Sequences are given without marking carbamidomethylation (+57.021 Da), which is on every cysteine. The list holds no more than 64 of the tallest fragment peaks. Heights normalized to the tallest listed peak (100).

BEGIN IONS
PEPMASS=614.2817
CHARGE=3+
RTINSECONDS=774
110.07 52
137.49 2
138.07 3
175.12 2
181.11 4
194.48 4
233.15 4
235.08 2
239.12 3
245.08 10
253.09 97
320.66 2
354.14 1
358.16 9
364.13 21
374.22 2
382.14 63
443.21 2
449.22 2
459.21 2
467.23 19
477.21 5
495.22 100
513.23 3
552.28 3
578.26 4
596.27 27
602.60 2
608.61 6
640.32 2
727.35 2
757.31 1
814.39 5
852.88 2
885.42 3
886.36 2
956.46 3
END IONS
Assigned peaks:
| m/z | ion |
|---|---|
| 175.12 | y_1 +R |
| 374.22 | y_3 +QA |
| 640.32 | y_5 +HE |
| 320.66 | y_5^2 |
| 727.35 | y_6 +S |
| 814.39 | y_7 +S |
| 885.42 | y_8 +A |
| 443.21 | y_8^2 |
| 956.46 | y_9 +A |
| 239.12 | b_2 +HT |
| 757.31 | b_8 |
| 608.61 | parent-NH3^3 |
| 110.07 | imm. H |
Candidate peptides: {"HTQ(deam)TSSGGQAASSHEQAR": "80%", "HTQTSSGGQ(deam)AASSHEQAR": "15%"}
These differ only in where the modification sits.
Protein match: Filaggrin (FLG, P20930)
Observed mass: 1839.823 Da

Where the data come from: The biological material was derived from Homo sapiens. Sample details: material: saliva; clinical group: healthy; fraction: 7. The protein sample was treated with trypsin for digestion. The method of fragmentation was HCD.